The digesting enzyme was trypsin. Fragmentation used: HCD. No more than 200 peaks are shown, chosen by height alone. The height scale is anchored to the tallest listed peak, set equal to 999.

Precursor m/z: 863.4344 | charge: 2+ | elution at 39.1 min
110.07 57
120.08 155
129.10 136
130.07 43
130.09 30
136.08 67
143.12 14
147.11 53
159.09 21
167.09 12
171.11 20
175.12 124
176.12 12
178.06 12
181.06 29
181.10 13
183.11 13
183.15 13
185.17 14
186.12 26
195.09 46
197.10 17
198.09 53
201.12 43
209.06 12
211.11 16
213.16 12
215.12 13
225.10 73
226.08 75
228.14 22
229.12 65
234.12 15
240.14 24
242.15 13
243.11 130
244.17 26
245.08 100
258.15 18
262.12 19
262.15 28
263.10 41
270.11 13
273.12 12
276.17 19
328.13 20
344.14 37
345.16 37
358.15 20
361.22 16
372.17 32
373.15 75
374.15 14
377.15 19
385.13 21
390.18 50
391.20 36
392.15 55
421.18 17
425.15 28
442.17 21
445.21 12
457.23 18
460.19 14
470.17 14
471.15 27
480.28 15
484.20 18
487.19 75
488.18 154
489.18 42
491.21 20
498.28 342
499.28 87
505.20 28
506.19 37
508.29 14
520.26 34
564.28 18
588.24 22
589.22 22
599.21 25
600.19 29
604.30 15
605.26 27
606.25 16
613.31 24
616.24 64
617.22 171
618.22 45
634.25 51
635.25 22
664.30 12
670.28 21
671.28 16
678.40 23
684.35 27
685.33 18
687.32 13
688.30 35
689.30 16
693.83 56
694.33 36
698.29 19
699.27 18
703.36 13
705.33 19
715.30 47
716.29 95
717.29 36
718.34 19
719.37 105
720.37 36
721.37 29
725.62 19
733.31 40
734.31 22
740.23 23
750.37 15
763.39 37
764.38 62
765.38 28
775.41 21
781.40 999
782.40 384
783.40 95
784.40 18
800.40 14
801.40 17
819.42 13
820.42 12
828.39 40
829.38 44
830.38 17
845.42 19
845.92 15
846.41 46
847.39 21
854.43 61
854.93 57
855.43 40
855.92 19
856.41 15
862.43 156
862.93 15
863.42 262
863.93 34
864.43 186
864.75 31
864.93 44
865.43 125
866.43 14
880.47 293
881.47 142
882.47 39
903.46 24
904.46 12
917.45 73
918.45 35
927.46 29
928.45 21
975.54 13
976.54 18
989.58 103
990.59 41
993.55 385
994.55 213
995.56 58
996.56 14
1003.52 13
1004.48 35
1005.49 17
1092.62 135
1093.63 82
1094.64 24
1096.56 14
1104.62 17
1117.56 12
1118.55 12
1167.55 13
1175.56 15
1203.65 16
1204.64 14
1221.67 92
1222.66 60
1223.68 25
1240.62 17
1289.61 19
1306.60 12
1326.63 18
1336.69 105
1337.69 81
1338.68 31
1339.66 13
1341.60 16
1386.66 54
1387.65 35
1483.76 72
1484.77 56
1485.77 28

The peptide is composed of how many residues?
Length: 15 residues.

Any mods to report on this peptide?
The answer is no.

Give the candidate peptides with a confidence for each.
QNFDEVLVPADHVSR (0.99)

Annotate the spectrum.
110.07 → imm(H)
120.08 → imm(F)
175.12 → y(1)+
176.12 → y(1)+ isotope
185.17 → int(VL-CO)
201.12 → int(EV-CO)
211.11 → int(EV-H2O)
213.16 → int(VL)
215.12 → a(2)+
225.10 → b(2)-H2O+
226.08 → b(2)-NH3+
229.12 → int(EV)
234.12 → int(NF-CO)
243.11 → b(2)+
245.08 → int(DE)
262.12 → int(NF)
262.15 → y(2)+
263.10 → int(FD)
361.22 → y(3)+
372.17 → b(3)-H2O+
373.15 → b(3)-NH3+
374.15 → b(3)-NH3+ isotope
377.15 → int(NFD)
390.18 → b(3)+
391.20 → y(7)++
392.15 → int(FDE)
421.18 → int(PADH)
457.23 → int(DEVL)
487.19 → b(4)-H2O+
488.18 → b(4)-NH3+
489.18 → b(4)-NH3+ isotope
491.21 → int(FDEV)
498.28 → y(4)+
499.28 → y(4)+ isotope
505.20 → b(4)+
506.19 → int(NFDE)
520.26 → int(PADHV)
606.25 → a(5)+
613.31 → y(5)+
616.24 → b(5)-H2O+
617.22 → b(5)-NH3+
634.25 → b(5)+
635.25 → b(5)+ isotope
684.35 → y(6)+
705.33 → a(6)+
715.30 → b(6)-H2O+
716.29 → b(6)-NH3+
717.29 → b(6)-NH3+ isotope
733.31 → b(6)+
734.31 → b(6)+ isotope
763.39 → y(7)-H2O+
764.38 → y(7)-NH3+
765.38 → y(7)-NH3+ isotope
781.40 → y(7)+
782.40 → y(7)+ isotope
783.40 → y(7)+ 2nd isotope
784.40 → y(7)+ 3rd isotope
828.39 → b(7)-H2O+
829.38 → b(7)-NH3+
830.38 → b(7)-NH3+ isotope
846.41 → b(7)+
854.43 → p-H2O++
854.93 → p-H2O++ isotope
855.43 → p-H2O++ 2nd isotope
880.47 → y(8)+
881.47 → y(8)+ isotope
882.47 → y(8)+ 2nd isotope
927.46 → b(8)-H2O+
975.54 → y(9)-H2O+
993.55 → y(9)+
994.55 → y(9)+ isotope
995.56 → y(9)+ 2nd isotope
996.56 → y(9)+ 3rd isotope
1092.62 → y(10)+
1093.63 → y(10)+ isotope
1203.65 → y(11)-H2O+
1204.64 → y(11)-H2O+ isotope
1221.67 → y(11)+
1222.66 → y(11)+ isotope
1336.69 → y(12)+
1337.69 → y(12)+ isotope
1338.68 → y(12)+ 2nd isotope
1483.76 → y(13)+
1484.77 → y(13)+ isotope
1485.77 → y(13)+ 2nd isotope

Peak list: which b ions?
b2, b3, b4, b5, b6 and b7.

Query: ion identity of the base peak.
m/z 781.40 represents y(7)+, namely the last 7 residues (PADHVSR), charge 1+.

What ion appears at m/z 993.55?
Ion: y(9)+. m/z: 993.55. Corresponds to the last 9 residues (LVPADHVSR), charge 1+.

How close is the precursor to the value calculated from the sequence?
Calculated m/z 863.4314 implies an error of +3.5 ppm.